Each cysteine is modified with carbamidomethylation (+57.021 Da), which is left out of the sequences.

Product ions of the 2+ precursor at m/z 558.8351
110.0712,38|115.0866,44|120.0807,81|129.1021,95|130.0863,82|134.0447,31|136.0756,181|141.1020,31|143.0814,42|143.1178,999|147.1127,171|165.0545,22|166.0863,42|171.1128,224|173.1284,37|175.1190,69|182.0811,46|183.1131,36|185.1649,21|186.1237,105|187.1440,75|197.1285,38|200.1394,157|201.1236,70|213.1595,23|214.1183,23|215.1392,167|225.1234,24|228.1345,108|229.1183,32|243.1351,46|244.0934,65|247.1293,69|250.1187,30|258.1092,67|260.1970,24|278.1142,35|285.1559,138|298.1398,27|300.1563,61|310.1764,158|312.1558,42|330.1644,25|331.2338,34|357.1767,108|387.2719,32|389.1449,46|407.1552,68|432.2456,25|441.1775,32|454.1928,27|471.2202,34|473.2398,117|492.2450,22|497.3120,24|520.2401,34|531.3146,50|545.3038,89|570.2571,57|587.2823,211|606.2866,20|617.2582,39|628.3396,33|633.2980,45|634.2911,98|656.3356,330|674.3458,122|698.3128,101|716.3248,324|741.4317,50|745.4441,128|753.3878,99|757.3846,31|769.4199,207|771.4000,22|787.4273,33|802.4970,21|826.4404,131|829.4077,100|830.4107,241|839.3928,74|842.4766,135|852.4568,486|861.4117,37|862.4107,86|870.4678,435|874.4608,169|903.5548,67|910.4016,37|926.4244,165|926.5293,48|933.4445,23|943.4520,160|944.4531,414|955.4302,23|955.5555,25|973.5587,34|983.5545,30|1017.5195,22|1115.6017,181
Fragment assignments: nothing assigned
Peptide: no reliable match
Observed mass: 1115.656 Da

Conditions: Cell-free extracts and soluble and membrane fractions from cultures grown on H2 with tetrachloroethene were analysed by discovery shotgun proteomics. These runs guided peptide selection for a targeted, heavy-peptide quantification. Proteins were proteolysed with trypsin. The instrument was Orbitrap Exploris 480.